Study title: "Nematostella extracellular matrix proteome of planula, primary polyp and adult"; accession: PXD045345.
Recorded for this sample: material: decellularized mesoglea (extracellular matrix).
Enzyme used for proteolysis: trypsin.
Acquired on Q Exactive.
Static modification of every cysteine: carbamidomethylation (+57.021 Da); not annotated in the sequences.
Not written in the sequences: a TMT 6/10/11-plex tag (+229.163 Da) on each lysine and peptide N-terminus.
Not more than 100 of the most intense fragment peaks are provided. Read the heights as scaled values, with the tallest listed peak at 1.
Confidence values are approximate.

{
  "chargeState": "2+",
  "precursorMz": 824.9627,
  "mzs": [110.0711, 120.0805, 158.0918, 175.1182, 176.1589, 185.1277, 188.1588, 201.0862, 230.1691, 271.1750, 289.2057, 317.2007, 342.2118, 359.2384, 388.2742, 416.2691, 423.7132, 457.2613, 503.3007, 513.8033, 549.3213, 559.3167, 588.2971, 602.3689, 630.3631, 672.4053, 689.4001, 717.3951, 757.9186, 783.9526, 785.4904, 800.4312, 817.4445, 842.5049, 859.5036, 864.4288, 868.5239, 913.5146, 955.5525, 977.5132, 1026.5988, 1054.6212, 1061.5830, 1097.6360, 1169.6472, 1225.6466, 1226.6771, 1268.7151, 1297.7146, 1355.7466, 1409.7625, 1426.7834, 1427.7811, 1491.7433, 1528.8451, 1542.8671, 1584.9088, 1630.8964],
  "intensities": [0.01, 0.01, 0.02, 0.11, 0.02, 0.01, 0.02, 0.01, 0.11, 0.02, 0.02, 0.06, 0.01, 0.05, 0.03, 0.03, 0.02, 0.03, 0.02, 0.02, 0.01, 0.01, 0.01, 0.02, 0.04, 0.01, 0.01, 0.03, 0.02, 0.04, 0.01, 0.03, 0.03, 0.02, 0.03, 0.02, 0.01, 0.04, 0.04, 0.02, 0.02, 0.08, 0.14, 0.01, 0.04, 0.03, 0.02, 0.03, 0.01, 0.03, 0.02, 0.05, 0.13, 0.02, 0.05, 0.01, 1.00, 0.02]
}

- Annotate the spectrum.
  * 175.1182 = y1 +R
* 359.2384 = y3 +AI
* 559.3167 = y5 +AE
* 672.4053 = y6 +L
* 785.4904 = y7 +I
* 317.2007 = b1 +S
* 416.2691 = b2 +V
* 630.3631 = b4 +DV
* 717.3951 = b5 +S
* 864.4288 = b6 +M[Oxidation]
* 977.5132 = b7 +I
* 158.0918 = y1-NH3
* 271.1750 = y2-NH3
* 342.2118 = y3-NH3
* 868.5239 = y8-CH4SO
* 955.5525 = y9-CH4SO
* 1054.6212 = y10-CH4SO
* 1169.6472 = y11-CH4SO
* 1268.7151 = y12-CH4SO
* 800.4312 = b6-CH4SO
* 913.5146 = b7-CH4SO
* 1026.5988 = b8-CH4SO
* 1097.6360 = b9-CH4SO
* 1226.6771 = b10-CH4SO
* 1297.7146 = b11-CH4SO
* 289.2057 = a1
* 388.2742 = a2
* 503.3007 = a3
* 602.3689 = a4
* 689.4001 = a5
* 230.1691 = whole tag

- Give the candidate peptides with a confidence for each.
  SVDVSM[Oxidation]ILAEAIR (99%)

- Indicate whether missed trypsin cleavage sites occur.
  No missed sites.